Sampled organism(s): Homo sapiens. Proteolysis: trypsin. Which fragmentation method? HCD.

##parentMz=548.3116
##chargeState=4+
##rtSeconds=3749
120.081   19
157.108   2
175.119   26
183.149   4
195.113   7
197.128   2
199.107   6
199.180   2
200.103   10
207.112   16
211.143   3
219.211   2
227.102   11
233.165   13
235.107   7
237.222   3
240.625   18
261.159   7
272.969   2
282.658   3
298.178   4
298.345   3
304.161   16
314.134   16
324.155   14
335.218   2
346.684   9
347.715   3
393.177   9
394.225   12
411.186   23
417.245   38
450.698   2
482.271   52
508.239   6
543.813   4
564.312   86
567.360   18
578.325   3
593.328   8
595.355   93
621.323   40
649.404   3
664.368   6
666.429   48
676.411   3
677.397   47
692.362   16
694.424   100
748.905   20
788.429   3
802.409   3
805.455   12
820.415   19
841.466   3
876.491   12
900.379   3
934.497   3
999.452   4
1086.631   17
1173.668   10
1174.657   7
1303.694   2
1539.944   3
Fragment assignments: 175.119: y1; 304.161: y2; 417.245: y3; 564.312: y4; 282.658: y4^2; 677.397: y5; 805.455: y6; 876.491: y7; 1086.631: y9; 543.813: y9^2; 1173.668: y10; 748.905: y13^2; 482.271: b4; 595.355: b5; 298.178: b5^2; 694.424: b6; 347.715: b6^2; 157.108: y1-H2O; 788.429: y6-NH3; 394.225: y6-H2O^2; 335.218: b3-H2O; 578.325: b5-NH3; 676.411: b6-H2O; 567.360: a5; 666.429: a6; 183.149: int(PL-CO); 195.113: int(PP); 197.128: int(PV); 199.107: int(PE-CO); 200.103: int(AQ); 211.143: int(PL); 227.102: int(PE); 233.165: int(LF-CO); 261.159: int(LF); 314.134: int(PES); 324.155: int(PPE); 411.186: int(PPES); 508.239: int(PPESP); 621.323: int(PPESPL); 120.081: F immonium
Top hit: RPVELVPPESPLAQLFLER (high)
Modifications: none
Formula: C101H164N26O28
Precursor error: -1.6 ppm
Explained intensity: 84%
Protein's organism: Homo sapiens
Measured neutral mass: 2189.217 Da
Order not shown by the fragments: R1-E4, P7-E9, P11-L12